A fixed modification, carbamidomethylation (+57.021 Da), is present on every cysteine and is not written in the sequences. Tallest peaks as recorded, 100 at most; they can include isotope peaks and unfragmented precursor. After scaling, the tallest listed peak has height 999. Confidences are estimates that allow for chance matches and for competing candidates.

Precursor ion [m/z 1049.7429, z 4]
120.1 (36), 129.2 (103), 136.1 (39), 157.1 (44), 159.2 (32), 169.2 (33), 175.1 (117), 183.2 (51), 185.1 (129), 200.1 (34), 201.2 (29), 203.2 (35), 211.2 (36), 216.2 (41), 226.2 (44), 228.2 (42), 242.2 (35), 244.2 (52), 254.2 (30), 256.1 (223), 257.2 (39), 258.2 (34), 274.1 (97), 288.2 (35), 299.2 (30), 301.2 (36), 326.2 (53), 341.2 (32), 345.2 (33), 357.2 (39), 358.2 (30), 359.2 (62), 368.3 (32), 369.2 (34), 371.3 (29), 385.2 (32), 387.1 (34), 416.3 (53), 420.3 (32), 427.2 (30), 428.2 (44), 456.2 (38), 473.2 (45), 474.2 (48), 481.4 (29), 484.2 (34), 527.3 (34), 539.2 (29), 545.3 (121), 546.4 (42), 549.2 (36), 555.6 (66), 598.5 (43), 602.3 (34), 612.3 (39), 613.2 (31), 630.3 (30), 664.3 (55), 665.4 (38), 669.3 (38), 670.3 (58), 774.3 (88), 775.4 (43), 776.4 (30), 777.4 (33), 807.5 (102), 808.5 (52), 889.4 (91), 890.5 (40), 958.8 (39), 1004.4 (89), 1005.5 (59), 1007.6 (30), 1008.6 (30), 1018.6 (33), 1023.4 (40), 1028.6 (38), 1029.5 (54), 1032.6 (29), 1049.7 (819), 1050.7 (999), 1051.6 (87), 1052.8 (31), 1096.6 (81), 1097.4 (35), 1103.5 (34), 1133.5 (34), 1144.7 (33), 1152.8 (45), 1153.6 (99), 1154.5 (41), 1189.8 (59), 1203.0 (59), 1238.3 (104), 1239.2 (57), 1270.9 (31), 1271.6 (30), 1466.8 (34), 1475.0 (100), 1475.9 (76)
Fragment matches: 175.1 y1 | 416.3 y3 | 545.3 y4 | 774.3 y6 | 889.4 y7 | 1004.4 y8 | 1096.6 y20 2+ | 1238.3 y23 2+ | 203.2 b2 | 274.1 b3 | 387.1 b4 | 630.3 b6 | 157.1 y1-H2O | 527.3 y4-H2O | 185.1 b2-H2O | 256.1 b3-H2O | 369.2 b4-H2O | 484.2 b5-NH3 | 669.3 b7-H2O | 670.3 b7-NH3 | 359.2 a4 | 473.2 a5 | 602.3 a6 | 1475.0 y27 2+ or b28 2+ | 120.1 immonium F | 546.4 y4 M+1 | 775.4 y6 M+1 | 890.5 y7 M+1 | 1005.5 y8 M+1
Suggested sequence: DSAINEGFNTAKPW(kyn)ADAVISNRPFAGNTGSVDDNDEIQR
Certainty: very low
Measured neutral mass: 4194.942 Da

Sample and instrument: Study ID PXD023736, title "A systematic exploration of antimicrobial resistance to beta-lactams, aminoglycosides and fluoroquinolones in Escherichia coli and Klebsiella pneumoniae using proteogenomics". Sample: Escherichia coli. Recorded for this sample: material: cell pellet; medium: Mueller-Hinton II broth; time: overnight culture. Protease used: trypsin. Fragmentation was carried out by HCD, with Orbitrap Fusion Lumos as the instrument. MS2 resolution: low (0.5 m/z tolerance).